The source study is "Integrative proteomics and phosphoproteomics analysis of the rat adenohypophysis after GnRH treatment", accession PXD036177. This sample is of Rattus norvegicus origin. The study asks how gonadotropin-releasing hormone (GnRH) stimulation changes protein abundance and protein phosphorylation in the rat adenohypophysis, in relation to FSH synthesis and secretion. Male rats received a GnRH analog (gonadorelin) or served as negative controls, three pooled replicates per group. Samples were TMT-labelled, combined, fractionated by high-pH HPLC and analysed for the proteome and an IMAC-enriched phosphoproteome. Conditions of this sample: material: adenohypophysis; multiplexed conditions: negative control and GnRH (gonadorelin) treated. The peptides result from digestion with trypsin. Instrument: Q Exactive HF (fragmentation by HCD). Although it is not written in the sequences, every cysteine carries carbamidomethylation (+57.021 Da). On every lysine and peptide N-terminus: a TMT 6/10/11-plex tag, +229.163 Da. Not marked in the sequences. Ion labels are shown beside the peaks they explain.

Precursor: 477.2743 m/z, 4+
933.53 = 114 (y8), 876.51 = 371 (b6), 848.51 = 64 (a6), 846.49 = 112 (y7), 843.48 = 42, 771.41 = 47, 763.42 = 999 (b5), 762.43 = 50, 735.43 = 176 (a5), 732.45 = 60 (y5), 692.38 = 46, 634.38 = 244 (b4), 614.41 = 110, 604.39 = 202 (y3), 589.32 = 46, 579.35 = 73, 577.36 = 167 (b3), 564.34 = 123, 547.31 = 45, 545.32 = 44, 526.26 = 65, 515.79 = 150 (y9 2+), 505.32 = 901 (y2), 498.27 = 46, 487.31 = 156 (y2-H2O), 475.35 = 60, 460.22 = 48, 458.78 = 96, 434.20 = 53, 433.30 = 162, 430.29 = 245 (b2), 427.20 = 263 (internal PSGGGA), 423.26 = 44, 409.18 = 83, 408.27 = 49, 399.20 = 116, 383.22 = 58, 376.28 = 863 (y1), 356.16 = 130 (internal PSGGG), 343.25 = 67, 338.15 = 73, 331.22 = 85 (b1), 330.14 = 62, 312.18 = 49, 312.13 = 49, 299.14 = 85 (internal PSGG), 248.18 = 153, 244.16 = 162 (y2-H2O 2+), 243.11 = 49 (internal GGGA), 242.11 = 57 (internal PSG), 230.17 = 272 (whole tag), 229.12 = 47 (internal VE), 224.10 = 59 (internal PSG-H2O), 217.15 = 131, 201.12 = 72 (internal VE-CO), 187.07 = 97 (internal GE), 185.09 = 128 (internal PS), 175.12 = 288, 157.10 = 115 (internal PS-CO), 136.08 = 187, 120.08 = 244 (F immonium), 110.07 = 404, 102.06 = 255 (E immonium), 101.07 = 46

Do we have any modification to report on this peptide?
None to report.

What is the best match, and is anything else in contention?
TVFGELPSGGGAVEK - 99%

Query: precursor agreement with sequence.
The computed m/z is 477.2726; the error is therefore +3.5 ppm.

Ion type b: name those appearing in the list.
b1, b2, b3, b4, b5 and b6.

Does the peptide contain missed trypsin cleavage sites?
No site was missed.